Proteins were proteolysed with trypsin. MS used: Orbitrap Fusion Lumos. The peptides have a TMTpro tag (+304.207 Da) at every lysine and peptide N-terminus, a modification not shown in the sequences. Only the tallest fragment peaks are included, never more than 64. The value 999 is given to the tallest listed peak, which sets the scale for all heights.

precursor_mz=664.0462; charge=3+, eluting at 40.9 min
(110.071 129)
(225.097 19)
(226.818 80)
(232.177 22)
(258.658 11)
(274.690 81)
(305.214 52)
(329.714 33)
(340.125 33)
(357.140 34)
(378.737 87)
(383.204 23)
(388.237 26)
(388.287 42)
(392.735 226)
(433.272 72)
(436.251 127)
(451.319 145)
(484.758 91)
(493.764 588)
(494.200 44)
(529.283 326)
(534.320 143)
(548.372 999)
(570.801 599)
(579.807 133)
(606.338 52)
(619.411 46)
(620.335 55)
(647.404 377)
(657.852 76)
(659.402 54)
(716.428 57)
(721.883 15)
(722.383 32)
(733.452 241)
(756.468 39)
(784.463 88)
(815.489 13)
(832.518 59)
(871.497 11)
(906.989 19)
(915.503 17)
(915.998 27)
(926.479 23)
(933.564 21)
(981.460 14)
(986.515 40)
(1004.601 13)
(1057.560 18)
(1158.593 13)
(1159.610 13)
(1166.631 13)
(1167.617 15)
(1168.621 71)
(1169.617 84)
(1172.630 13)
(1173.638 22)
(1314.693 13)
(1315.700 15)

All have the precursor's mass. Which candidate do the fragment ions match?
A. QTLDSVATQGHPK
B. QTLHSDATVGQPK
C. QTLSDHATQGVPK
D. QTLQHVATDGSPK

B, namely QTLHSDATVGQPK. Series b and y, matched ions: 7 for A, 22 for B, 16 for C and 7 for D.

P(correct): 0.99
Ions assigned: 110.071 [H immonium], 225.097 [internal HS], 274.690 [y2++], 305.214 [whole tag], 340.125 [internal HSD], 392.735 [b4++], 433.272 [b1], 436.251 [b5++], 451.319 [y1], 484.758 [b6-H2O++], 493.764 [b6++], 529.283 [b7++], 534.320 [b2], 548.372 [y2], 570.801 [b8-H2O++], 579.807 [b8++], 619.411 [a3], 620.335 [b9-H2O++], 647.404 [b3], 657.852 [b10++], 659.402 [y3-NH3], 716.428 [y4-NH3], 721.883 [b11++], 733.452 [y4], 756.468 [a4], 784.463 [b4], 815.489 [y5-NH3], 832.518 [y5], 871.497 [b5], 933.564 [y6], 986.515 [b6], 1004.601 [y7], 1057.560 [b7], 1314.693 [b10], 1315.700 [b10 isotope]